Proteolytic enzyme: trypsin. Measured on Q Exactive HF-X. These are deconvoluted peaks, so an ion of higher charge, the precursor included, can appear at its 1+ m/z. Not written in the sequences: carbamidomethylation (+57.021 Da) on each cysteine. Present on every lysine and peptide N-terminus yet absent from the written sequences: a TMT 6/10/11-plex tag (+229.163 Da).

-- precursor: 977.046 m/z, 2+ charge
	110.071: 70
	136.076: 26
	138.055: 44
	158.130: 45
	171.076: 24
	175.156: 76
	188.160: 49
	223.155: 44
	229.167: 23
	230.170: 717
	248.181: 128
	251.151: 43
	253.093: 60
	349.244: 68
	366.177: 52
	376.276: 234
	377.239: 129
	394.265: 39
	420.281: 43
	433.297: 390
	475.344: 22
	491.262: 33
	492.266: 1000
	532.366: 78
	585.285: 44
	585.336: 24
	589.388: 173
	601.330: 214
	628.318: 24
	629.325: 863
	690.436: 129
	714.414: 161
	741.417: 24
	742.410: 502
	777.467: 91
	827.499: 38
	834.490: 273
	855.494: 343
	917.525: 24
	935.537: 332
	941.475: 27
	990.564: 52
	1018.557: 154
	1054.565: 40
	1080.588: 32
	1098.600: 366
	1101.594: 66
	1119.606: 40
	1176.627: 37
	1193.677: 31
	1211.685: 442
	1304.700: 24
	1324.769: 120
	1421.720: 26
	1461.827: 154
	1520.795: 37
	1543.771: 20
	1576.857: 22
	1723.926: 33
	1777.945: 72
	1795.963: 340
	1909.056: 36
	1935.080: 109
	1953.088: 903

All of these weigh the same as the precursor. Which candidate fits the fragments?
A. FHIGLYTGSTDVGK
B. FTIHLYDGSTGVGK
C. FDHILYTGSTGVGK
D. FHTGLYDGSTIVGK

C: FDHILYTGSTGVGK. b and y ions with a match: 7 for A, 13 for B, 23 for C and 7 for D.

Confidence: 0.99
Ion assignments: {"492.266": "b2", "1953.088": "p", "629.325": "b3", "230.170": "intact tag", "742.410": "b4", "1211.685": "y10", "433.297": "y2", "1098.600": "y9", "855.494": "b5", "935.537": "y8", "834.490": "y7", "376.276": "y1", "601.330": "a3", "589.388": "y4", "714.414": "a4", "1461.827": "y12", "1018.557": "b6", "377.239": "b1", "690.436": "y5", "1324.769": "y11", "777.467": "y6", "532.366": "y3", "110.071": "immonium H", "349.244": "a1", "1101.594": "b7-H2O", "253.093": "DH internal", "366.177": "DHI internal", "990.564": "a6", "223.155": "HI-CO internal", "251.151": "HI internal", "1119.606": "b7", "827.499": "a5", "1176.627": "b8", "1520.795": "b12", "1080.588": "y9-H2O", "1193.677": "y10-H2O", "1421.720": "b11", "136.076": "immonium Y", "917.525": "y8-H2O", "1576.857": "y13"}